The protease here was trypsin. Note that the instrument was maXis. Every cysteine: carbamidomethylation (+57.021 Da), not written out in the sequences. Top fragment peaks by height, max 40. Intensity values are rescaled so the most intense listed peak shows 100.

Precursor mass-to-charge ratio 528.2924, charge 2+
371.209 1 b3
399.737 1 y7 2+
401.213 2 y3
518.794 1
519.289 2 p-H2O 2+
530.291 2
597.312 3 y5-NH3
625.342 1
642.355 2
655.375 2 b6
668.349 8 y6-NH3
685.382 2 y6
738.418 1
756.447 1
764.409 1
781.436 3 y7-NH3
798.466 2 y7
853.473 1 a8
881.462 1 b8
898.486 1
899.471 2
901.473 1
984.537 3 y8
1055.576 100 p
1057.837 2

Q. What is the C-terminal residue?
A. R, that is, arginine.

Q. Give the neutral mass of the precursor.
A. By the relation M = (m/z − 1.00728) × 2, M is 1054.570 Da.

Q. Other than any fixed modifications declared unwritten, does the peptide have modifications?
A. None.

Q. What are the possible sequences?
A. AWLAGRPER [99%]